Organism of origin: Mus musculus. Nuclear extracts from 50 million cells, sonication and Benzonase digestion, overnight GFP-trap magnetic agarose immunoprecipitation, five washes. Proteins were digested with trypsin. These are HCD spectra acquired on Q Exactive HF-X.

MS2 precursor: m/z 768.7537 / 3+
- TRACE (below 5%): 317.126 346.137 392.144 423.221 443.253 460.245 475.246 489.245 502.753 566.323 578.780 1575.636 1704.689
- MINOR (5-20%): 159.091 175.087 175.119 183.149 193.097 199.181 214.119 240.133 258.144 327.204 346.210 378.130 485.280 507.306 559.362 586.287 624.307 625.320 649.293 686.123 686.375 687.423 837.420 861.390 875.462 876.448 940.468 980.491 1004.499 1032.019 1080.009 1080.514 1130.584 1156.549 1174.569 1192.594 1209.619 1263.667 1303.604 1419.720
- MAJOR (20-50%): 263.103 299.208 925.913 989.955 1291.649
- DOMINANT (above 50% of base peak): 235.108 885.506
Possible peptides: {"YDRVDIIETSVKPSILEAQK": 0.90}
Monoisotopic mass: 2303.2373 Da; Error: +0.9 ppm; Share of listed intensity explained: 24%; Measured neutral mass: 2303.239 Da; Stretches of unproven order: Y1-D5, T9-S10, P13-L16, A18-K20
Fragment ions:
258.144,y2-NH3
346.210,y3
443.253,y8++
475.246,y4
502.753,b8++
507.306,y9++
649.293,b5
875.462,b7
885.506,y8
1004.499,b8
1174.569,b10-H2O
1192.594,b10
1291.649,b11
1419.720,b12